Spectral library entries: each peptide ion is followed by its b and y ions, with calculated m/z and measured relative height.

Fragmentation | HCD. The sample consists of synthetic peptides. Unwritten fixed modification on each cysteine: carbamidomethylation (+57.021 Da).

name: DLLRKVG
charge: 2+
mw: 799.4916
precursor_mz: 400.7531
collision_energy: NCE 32
ions:
  175.108: 80  # y2
  229.118: 160  # b2
  286.698: 70  # y5^2+
  303.203: 70  # y3
  342.202: 10  # b3
  343.240: 280  # y6^2+
  363.237: 210  # b6^2+
  459.304: 250  # y4
  498.303: 60  # b4
  572.388: 1000  # y5
  626.398: 470  # b5
  685.472: 40  # y6

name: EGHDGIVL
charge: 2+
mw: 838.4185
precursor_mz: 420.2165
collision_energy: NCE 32
ions:
  132.102: 840  # y1
  231.170: 180  # y2
  324.130: 210  # b3
  439.157: 70  # b4
  496.179: 570  # b5
  609.263: 1000  # b6
  708.331: 260  # b7

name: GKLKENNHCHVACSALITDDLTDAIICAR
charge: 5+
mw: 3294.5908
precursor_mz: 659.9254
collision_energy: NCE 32
ions:
  175.119: 160  # y1
  186.124: 80  # b2
  246.156: 60  # y2
  260.139: 30  # y4^2+
  406.187: 380  # y3
  463.567: 40  # b12^3+
  516.910: 50  # b13^3+
  519.271: 1000  # y4
  541.264: 30  # b9^2+
  545.921: 50  # b14^3+
  569.600: 120  # b15^3+
  607.295: 120  # b16^3+
  609.793: 40  # b10^2+
  632.355: 500  # y5
  644.989: 40  # b17^3+
  659.328: 130  # b11^2+
  678.672: 70  # b18^3+
  694.846: 80  # b12^2+
  703.392: 310  # y6
  717.014: 30  # b19^3+
  755.356: 130  # b20^3+
  774.862: 30  # b13^2+
  784.431: 30  # b7
  795.414: 80  # y14^2+
  818.419: 440  # y7
  853.896: 540  # b15^2+
  874.448: 40  # y16^2+
  910.438: 730  # b16^2+
  919.467: 240  # y8
  921.490: 60  # b8
  966.980: 200  # b17^2+
  1017.504: 40  # b18^2+
  1132.531: 130  # b20^2+

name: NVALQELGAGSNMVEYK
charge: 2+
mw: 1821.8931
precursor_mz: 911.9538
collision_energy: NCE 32
ions:
  147.113: 130  # y1
  214.119: 910  # b2
  285.156: 1000  # b3
  310.176: 260  # y2
  398.240: 180  # b4
  439.219: 190  # y3
  526.298: 60  # b5
  538.287: 150  # y4
  655.341: 140  # b6
  669.328: 90  # y5
  713.338: 20  # y13^2+
  768.425: 50  # b7
  783.371: 70  # y6
  825.446: 20  # b8
  870.403: 80  # y7
  896.484: 20  # b9
  927.424: 270  # y8
  998.461: 140  # y9
  1055.483: 570  # y10
  1168.567: 230  # y11
  1297.609: 170  # y12
  1425.668: 90  # y13
  1538.752: 50  # y14
  1609.789: 40  # y15